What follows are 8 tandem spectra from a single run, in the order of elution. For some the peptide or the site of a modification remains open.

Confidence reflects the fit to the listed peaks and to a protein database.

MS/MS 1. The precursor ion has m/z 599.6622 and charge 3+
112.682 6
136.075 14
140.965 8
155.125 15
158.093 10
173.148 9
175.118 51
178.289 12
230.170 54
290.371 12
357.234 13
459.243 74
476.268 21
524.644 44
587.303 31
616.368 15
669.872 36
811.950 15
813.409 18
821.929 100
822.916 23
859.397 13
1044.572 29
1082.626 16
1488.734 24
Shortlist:
* [TMT6plex]-GGDQQSGYGK[TMT6plex]VSR 85%
* something unlisted 15%
Identified fragments: Imm-Y (136.075) | y1-NH3 (158.093) | y1 (175.118) | cleaved tag (230.170) | b3 (459.243) | b4 (587.303) | y10++ (669.872) | b7 (859.397) | y8 (1082.626)

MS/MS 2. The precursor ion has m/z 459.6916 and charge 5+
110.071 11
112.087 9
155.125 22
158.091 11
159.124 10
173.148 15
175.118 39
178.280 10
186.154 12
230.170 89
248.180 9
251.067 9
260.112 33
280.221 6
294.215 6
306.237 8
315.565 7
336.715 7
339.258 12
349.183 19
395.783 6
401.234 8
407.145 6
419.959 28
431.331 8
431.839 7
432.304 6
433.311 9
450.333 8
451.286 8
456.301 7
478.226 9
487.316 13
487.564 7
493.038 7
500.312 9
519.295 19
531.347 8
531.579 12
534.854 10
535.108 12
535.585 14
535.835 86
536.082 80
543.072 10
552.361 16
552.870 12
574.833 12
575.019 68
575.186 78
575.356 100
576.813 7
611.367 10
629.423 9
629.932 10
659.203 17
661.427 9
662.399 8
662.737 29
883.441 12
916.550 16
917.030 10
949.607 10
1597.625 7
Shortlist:
* [TMT6plex]-K[TMT6plex]K[TMT6plex]VVDTTK[TMT6plex]ESSR 90%
Identified fragments: Imm-R-NH3 (112.087) | y1-NH3 (158.091) | y1 (175.118) | cleaved tag (230.170) | b1++ (294.215) | b2+++ (315.565) | y3 (349.183) | b5+++ (419.959) | y4 (478.226) | b7+++ (487.316) | y7++ (519.295) | y8++ (576.813) | b5++ (629.423)

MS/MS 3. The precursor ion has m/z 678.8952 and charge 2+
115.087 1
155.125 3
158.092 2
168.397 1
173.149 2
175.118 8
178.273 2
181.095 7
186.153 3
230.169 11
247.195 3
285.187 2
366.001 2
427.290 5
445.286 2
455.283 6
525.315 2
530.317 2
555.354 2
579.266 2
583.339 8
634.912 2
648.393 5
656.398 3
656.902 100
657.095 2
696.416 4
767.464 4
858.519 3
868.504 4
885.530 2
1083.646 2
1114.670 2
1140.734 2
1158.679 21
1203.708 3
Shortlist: no reliable match

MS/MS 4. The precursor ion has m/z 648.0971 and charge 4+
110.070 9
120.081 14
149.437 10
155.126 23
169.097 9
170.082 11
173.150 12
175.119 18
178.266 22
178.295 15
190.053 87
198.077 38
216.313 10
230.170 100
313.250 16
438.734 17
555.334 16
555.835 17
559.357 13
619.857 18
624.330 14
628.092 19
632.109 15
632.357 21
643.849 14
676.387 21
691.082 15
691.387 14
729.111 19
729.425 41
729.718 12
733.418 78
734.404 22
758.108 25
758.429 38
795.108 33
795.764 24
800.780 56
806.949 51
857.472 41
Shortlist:
* [Acetyl]-M[Oxidation]QSNK[TMT6plex]TFNLEK[TMT6plex]QNHTPR 90%
Identified fragments: Imm-H (110.070) | Imm-F (120.081) | y1 (175.119) | b1 (190.053) | cleaved tag (230.170) | b5++ (438.734) | y7++ (555.334) | y7++ isotope (555.835) | y8++ (619.857) | y5 (624.330) | p-NH3++++ (643.849) | y9++ (676.387) | y13+++ (691.082) | y10++ (733.418) | y15+++ (758.108) | y16+++ (800.780) | y11++ (806.949) | y12++ (857.472)

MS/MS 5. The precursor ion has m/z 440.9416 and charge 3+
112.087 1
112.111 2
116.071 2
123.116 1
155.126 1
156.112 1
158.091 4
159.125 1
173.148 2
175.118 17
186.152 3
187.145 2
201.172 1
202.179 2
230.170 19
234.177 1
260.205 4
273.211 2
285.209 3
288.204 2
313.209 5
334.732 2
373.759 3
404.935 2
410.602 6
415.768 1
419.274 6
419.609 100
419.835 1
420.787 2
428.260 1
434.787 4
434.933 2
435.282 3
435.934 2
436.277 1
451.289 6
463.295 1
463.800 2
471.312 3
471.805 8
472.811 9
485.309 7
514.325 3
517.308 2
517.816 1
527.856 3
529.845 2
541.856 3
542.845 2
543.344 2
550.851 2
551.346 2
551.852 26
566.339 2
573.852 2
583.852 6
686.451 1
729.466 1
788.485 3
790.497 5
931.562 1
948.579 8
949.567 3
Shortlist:
* [TMT6plex]-M[Oxidation]PTK[TMT6plex]TLR 50%
* something unlisted 50%
Identified fragments: Imm-R-NH3 (112.087) | y1-NH3 (158.091) | y1 (175.118) | cleaved tag (230.170) | y2 (288.204) | y4++ (373.759) | y5-NH3++ (415.768) | p-CH4SO+++ (419.609) | p-H2O+++ (434.933) | y6-H2O++ (463.800) | y6++ (472.811) | b5++ (517.308) | b6++ (573.852)

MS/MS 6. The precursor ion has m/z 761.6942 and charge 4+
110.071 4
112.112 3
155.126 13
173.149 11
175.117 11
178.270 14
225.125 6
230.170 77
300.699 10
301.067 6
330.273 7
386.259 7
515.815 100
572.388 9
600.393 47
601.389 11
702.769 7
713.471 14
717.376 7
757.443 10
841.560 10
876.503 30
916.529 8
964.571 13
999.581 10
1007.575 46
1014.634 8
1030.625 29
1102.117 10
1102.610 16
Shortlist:
* [Acetyl]-SLK[TMT6plex]LQASNVTNK[TMT6plex]NDPK[TMT6plex]SINSR 90%
Identified fragments: y1 (175.117) | b2-H2O (225.125) | cleaved tag (230.170) | b3++ (300.699) | y7++ (515.815) | b3 (600.393) | b4 (713.471) | p-NH3++++ (757.443) | y12++ (916.529) | b14++ (1007.575) | y7 (1030.625) | y16++ (1102.117) | y16++ isotope (1102.610)

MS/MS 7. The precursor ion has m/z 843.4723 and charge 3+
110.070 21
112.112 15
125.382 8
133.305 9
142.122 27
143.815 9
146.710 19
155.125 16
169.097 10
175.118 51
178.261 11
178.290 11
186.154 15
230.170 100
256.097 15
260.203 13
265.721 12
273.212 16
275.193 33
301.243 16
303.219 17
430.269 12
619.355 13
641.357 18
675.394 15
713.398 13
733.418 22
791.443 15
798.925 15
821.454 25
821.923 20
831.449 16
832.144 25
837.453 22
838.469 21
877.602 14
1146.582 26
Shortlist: unknown

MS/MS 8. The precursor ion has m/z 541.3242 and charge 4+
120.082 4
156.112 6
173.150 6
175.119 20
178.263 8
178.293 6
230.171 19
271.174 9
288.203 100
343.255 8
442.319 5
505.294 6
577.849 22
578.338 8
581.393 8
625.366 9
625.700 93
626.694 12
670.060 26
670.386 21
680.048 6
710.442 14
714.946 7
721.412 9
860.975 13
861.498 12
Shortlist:
* [TMT6plex]-LVREIAQDFK[TMT6plex]TDLR 75%
* something unlisted 25%
Identified fragments: Imm-F (120.082) | y1 (175.119) | cleaved tag (230.171) | y2-NH3 (271.174) | y2 (288.203) | b1 (343.255) | b2 (442.319) | b8++ (577.849) | b3-NH3 (581.393) | b12+++ (625.700) | b4-NH3 (710.442) | int(DFK[TMT6plex]T) (721.412) | y12++ (860.975)

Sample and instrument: Species listed for the study: Homo sapiens and Rattus norvegicus. Proteins were digested with Arg-C. Acquisition: HCD on Orbitrap Fusion Lumos.